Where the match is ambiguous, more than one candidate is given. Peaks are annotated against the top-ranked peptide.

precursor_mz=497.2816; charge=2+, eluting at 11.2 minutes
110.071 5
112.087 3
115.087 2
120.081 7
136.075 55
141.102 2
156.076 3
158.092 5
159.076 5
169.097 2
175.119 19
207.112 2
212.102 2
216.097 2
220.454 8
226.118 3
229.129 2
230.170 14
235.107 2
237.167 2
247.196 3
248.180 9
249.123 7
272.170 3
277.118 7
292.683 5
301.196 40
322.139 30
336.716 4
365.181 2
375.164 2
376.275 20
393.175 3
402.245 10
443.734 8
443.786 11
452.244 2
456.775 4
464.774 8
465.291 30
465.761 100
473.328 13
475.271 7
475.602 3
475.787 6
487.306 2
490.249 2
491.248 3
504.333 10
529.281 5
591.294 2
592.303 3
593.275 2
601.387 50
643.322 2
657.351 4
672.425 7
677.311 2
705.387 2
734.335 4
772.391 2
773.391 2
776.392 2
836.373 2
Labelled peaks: y1 +K(tmt) = 376.28, y2 +Q = 504.33, y3 +P = 601.39, y4 +A = 672.43, y4(2+) = 336.72, b2 +TG = 159.08, b3 +Y = 322.14, b4 +A = 393.18, y2-NH3 = 487.31, b4-H2O = 375.16, a4 = 365.18, imm Y = 136.08, tag ion = 230.17
Candidate: TGYAPQK(tmt)
Confidence: 98%
PTMs: a TMT 6/10/11-plex tag on K7 | Molecular formula: C42[13C]4H73N10[15N]O13 | Mass error: -0.7 ppm | Explained intensity: 35% | Protein: Universal stress protein (DQK91_03700, A0A6P1ZKZ7) | Organism: Oceanidesulfovibrio marinus | Measured neutral mass: 992.549 Da

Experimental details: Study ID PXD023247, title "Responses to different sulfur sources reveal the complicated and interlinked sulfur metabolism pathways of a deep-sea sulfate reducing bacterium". Sample origin: Oceanidesulfovibrio marinus. The sample: run type: fraction series; strain: CS1; material: cells. Digestion protease: trypsin. Fragmentation by HCD; spectra measured on Q Exactive Plus.